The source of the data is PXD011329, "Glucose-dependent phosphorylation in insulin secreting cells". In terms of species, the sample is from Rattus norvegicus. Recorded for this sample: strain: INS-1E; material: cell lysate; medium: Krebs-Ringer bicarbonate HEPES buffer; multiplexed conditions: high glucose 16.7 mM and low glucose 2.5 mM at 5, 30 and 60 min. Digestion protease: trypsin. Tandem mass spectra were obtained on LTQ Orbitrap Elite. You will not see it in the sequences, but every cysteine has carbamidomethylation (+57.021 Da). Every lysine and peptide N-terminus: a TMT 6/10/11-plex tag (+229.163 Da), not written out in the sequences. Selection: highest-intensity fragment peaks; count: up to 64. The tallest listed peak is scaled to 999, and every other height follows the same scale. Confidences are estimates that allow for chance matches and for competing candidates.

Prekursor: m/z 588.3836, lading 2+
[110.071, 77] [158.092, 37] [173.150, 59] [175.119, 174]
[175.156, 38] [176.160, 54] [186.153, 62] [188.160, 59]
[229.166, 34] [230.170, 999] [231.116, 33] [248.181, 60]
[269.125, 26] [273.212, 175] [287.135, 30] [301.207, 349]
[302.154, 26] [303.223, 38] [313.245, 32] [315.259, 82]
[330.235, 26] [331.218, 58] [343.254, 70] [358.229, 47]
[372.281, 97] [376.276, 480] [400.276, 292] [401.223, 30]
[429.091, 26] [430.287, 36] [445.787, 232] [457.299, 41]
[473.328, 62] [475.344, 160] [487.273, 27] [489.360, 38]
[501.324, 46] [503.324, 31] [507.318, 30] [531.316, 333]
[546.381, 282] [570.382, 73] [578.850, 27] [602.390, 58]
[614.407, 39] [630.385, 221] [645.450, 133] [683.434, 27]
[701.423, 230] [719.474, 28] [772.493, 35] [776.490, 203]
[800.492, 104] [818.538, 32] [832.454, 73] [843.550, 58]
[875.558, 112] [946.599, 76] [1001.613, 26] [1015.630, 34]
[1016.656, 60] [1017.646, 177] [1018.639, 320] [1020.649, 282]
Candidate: AVMVAVK - 99%
Modifications: only the fixed ones; Formula: C48[13C]8H100N10[15N]2O12S; Calculated mass: 1174.7513 Da; Explained intensity: 60%; Bonds covered: 6 of 6; Source protein: Isoleucine--tRNA ligase, cytoplasmic (Iars1, F1LS86); Residues: 911-917; Organism: Rattus norvegicus; Residues whose order the peaks leave open: none
Peak annotations: 376.276 = y1 +K, 475.344 = y2 +V, 546.381 = y3 +A, 645.450 = y4 +V, 776.490 = y5 +M, 875.558 = y6 +V, 301.207 = b1 +A, 400.276 = b2 +V, 531.316 = b3 +M, 630.385 = b4 +V, 701.423 = b5 +A, 800.492 = b6 +V, 273.212 = a1, 372.281 = a2, 503.324 = a3, 602.390 = a4, 772.493 = a6, 231.116 = internal VM, 302.154 = internal MVA, 401.223 = internal VMVA, 230.170 = whole tag